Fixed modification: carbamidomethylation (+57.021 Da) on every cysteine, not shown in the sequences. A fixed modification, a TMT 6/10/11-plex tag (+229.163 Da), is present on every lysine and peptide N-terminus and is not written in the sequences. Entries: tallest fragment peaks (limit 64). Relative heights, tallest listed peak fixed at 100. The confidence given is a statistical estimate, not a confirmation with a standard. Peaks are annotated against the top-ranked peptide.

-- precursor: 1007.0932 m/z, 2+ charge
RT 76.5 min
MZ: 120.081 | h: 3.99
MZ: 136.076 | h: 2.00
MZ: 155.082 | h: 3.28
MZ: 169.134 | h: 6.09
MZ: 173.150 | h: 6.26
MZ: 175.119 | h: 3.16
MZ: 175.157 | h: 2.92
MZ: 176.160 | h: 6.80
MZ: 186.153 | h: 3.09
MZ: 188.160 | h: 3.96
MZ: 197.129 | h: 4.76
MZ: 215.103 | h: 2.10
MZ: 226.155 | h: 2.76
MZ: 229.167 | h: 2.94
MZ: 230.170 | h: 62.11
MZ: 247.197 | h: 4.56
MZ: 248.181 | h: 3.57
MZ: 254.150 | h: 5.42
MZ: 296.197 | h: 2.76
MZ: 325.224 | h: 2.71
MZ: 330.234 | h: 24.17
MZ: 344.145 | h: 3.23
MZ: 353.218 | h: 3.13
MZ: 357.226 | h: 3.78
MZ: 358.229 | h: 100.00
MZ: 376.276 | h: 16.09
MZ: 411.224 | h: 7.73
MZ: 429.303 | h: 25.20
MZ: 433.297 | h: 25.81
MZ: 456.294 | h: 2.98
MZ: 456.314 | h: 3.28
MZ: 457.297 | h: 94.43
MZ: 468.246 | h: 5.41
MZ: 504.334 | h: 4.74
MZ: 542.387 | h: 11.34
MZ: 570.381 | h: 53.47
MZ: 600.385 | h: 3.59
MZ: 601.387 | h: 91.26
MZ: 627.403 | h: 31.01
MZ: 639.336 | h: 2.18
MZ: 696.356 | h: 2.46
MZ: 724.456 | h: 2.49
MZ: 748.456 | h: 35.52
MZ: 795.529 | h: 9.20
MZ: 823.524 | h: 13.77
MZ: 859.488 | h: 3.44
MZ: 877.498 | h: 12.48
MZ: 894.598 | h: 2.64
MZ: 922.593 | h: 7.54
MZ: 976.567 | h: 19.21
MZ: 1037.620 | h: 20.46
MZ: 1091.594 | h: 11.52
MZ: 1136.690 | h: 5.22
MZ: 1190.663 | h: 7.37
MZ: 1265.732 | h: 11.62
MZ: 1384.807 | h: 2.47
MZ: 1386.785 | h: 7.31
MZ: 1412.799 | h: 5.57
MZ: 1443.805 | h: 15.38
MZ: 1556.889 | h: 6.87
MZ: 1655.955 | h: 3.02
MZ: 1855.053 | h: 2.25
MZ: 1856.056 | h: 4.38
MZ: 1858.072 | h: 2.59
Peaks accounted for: {"y1 +K": 376.276, "y2 +G": 433.297, "y3 +A": 504.334, "y4 +P": 601.387, "y5 +F": 748.456, "y6 +E": 877.498, "y7 +V": 976.567, "y8 +D": 1091.594, "y9 +V": 1190.663, "y11 +PV": 1386.785, "y12 +G": 1443.805, "y13 +I": 1556.889, "y14 +V": 1655.955, "b1 +Q": 358.229, "b2 +V": 457.297, "b3 +I": 570.381, "b4 +G": 627.403, "b5 +P": 724.456, "b6 +V": 823.524, "b7 +V": 922.593, "b8 +D": 1037.620, "b9 +V": 1136.690, "b10 +E": 1265.732, "b11 +F": 1412.799, "y6-H2O": 859.488, "a1": 330.234, "a2": 429.303, "a3": 542.387, "a6": 795.529, "a7": 894.598, "a11": 1384.807, "internal-GP": 155.082, "internal-PV-CO": 169.134, "internal-PV": 197.129, "internal-VD": 215.103, "internal-GPV": 254.150, "internal-PVV": 296.197, "internal-DVE": 344.145, "internal-GPVV": 353.218, "internal-PVVD": 411.224, "internal-PVVDVE": 639.336, "imm. F": 120.081, "intact tag": 230.170}
Peptide: QVIGPVVDVEFPAGK
Reliability: 99%
Elemental formula: C88[13C]8H155N19[15N]2O25 | Precursor error: +0.3 ppm | Bond coverage: 14 of 14 | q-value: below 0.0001 | From protein: ATP synthase subunit beta (atpD, Q31KS4) | Species: Synechococcus elongatus | Order not shown by the fragments: none

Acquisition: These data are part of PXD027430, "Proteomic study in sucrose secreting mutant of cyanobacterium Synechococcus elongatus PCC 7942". This sample is of Synechococcus elongatus PCC 7942 = FACHB-805 origin. Sample conditions: strain: PCC 7942. Proteins were subjected to digestion with trypsin. The data come from Q Exactive HF.